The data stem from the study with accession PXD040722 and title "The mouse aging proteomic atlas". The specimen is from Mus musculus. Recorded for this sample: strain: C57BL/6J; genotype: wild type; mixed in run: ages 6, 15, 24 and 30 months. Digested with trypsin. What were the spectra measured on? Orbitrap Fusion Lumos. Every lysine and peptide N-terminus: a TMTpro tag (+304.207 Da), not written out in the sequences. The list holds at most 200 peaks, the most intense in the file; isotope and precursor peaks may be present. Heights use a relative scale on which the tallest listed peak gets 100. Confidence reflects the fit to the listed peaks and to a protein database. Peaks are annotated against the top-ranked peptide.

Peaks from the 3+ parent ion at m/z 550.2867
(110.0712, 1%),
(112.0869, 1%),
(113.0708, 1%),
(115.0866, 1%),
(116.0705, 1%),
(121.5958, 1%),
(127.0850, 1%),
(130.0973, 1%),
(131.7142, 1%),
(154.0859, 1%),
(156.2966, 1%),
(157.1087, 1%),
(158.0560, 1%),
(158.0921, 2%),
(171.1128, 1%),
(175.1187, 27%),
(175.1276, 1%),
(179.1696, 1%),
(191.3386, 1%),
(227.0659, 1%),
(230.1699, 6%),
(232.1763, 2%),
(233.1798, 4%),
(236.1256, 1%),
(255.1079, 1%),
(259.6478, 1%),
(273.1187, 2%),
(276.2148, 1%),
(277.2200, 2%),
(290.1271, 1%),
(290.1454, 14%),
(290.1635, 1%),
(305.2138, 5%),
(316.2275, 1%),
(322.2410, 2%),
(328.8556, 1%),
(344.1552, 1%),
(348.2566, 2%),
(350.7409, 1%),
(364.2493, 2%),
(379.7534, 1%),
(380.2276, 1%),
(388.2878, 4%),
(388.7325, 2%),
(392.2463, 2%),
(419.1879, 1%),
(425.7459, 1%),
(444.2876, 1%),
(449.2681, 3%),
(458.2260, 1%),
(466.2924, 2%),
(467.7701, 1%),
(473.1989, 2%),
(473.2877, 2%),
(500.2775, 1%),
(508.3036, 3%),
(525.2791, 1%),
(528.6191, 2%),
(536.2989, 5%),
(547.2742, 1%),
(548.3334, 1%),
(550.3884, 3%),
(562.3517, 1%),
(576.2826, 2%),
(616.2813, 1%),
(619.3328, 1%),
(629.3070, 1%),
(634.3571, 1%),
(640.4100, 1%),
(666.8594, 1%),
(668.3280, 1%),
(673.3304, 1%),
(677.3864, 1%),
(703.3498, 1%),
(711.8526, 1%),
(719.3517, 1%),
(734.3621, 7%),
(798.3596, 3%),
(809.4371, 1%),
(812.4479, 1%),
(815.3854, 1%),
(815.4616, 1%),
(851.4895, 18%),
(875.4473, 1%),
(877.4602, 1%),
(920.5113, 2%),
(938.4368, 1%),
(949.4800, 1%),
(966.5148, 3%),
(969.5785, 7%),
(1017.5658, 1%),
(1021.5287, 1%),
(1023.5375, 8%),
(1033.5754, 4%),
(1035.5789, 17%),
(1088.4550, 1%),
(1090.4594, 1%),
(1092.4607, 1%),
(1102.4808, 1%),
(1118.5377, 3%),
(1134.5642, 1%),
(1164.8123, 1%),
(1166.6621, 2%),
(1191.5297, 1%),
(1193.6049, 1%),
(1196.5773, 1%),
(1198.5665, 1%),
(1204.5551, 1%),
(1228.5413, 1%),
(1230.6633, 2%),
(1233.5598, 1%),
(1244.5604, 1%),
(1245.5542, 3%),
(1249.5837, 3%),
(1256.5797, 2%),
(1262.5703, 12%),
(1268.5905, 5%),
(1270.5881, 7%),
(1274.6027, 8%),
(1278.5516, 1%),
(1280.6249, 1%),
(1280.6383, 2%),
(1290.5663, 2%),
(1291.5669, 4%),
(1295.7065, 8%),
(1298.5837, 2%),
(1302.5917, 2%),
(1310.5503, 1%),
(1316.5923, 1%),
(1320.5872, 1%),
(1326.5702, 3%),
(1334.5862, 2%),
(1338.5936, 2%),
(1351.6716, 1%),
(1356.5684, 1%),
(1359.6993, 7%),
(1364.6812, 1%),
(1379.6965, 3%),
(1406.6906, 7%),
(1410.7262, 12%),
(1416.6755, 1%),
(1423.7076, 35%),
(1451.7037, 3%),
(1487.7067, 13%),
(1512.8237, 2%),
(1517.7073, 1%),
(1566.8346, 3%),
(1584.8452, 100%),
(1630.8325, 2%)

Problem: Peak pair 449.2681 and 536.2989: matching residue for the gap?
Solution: The separation is 87.0308, consistent with serine (S) at residue mass 87.0320.

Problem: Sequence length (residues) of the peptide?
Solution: 9 amino acid residues.

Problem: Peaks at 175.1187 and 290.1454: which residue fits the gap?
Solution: A difference of 115.0267 is observed; it matches aspartate (D), residue mass 115.0269.

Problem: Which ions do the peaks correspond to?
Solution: y1 +R = 175.1187 | y2 +D = 290.1454 | y3 +E = 419.1879 | y4 +K = 851.4895 | y5 +D = 966.5148 | y8++ +GSM(ox) = 629.3070 | b1 +S = 392.2463 | b2 +G = 449.2681 | b3 +S = 536.2989 | b5 +M(ox)D = 798.3596 | b6 +K = 1230.6633 | b7 +E = 1359.6993 | y1-H2O = 157.1087 | y1-NH3 = 158.0921 | y2-NH3 = 273.1187 | y8-CH4SO = 1193.6049 | b4-CH4SO = 619.3328 | b5-CH4SO = 734.3621 | b6-CH4SO = 1166.6621 | b7-CH4SO = 1295.7065 | b8-CH4SO = 1410.7262 | a1 = 364.2493 | a3 = 508.3036 | imm(R-NH3) = 112.0869 | cleaved tag = 305.2138

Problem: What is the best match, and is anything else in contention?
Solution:
1. SGSM(ox)DKEDR [firm, 99%]

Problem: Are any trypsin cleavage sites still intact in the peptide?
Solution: Yes, 1: after K6.